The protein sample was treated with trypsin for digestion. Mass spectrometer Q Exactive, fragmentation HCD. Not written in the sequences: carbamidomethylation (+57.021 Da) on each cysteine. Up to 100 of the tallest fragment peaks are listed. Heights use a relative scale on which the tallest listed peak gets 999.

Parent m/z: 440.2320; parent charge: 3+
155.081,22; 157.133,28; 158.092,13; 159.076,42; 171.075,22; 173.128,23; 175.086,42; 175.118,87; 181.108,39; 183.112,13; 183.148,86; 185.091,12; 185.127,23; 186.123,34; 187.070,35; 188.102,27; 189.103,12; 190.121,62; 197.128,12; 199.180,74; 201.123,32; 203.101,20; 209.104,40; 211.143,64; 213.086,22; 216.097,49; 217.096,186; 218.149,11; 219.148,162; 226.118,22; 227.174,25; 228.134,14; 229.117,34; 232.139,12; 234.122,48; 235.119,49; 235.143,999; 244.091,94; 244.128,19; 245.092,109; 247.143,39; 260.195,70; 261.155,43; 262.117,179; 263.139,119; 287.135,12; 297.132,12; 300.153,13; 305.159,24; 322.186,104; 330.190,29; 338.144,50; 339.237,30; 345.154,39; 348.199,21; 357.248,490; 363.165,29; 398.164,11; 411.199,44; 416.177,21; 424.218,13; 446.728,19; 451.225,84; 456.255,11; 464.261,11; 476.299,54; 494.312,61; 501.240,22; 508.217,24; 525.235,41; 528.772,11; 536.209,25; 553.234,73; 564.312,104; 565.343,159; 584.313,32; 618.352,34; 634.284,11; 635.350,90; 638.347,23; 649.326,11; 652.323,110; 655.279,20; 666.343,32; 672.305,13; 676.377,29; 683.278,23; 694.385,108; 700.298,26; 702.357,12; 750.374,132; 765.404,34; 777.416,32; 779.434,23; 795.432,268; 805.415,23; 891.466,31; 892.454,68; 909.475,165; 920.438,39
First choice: YVFNTEAHPLK (confidence 99%)
Modifications: none | Theoretical neutral mass: 1317.6717 Da | Matched intensity: 59% | Cleavages seen: 8 of 10 | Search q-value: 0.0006 | Observed mass: 1317.674 Da
Identified fragments:
- y2, 260.20
- y3, 357.25
- y4, 494.31
- y5, 565.34
- y6, 694.39
- y7, 795.43
- y8, 909.48
- y9²⁺, 528.77
- b2, 263.14
- y3-H2O, 339.24
- y4-H2O, 476.30
- y6-H2O, 676.38
- y7-H2O, 777.42
- y8-H2O, 891.47
- y8-NH3, 892.45
- y8-NH3²⁺, 446.73
- a2, 235.14
- AH-CO internal, 181.11
- PL-CO internal, 183.15
- NT-CO internal, 188.10
- AH internal, 209.10
- PL internal, 211.14
- NT internal, 216.10
- VF-CO internal, 219.15
- FN-CO internal, 234.12
- HP internal, 235.12
- VF internal, 247.14
- FN internal, 262.12
- EAH internal, 338.14
- FNT-H2O internal, 345.15
- HPL internal, 348.20
- FNT internal, 363.17
- NTEA internal, 416.18